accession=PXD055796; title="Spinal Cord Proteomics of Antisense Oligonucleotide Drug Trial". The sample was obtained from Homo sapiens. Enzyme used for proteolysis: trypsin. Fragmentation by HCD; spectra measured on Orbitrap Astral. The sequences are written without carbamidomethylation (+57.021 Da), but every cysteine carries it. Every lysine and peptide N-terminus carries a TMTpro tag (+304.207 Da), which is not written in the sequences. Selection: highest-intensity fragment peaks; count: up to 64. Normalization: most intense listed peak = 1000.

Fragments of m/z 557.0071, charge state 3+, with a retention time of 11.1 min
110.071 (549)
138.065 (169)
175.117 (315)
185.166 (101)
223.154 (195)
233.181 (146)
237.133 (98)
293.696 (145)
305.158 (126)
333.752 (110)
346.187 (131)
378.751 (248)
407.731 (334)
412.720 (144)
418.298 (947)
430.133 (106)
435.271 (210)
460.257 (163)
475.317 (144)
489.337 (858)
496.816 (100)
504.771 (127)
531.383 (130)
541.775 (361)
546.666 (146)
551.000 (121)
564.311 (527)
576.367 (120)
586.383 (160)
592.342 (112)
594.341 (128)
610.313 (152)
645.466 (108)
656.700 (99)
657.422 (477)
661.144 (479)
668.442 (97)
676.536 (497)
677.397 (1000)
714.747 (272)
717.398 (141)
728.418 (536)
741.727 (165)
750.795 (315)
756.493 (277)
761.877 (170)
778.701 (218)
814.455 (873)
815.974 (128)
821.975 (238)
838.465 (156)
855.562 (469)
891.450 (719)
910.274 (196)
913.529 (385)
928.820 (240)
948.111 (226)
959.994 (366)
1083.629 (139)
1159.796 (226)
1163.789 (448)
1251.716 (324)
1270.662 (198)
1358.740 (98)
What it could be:
#1 IAPAVVHIELFR (confidence 0.99)
Formula: C73[13C]7H130N18[15N]2O18
Monoisotopic mass: 1668.0048 Da
Precursor error: -3.2 ppm
Share of listed intensity explained: 47%
Source protein: Serine protease HTRA1 (HTRA1, Q92743)
Position in protein: 179-190
Stretches of unproven order: L10-F11
Assignments: 175.12 y1, 435.27 y3, 564.31 y4, 677.40 y5, 814.46 y6, 407.73 y6^2+, 913.53 y7, 1083.63 y9, 1251.72 y11, 418.30 b1, 489.34 b2, 586.38 b3, 657.42 b4, 756.49 b5, 855.56 b6, 496.82 b7^2+, 305.16 y2-17, 551.00 precursor-18^3+, 237.13 int VH, 110.07 imm(H)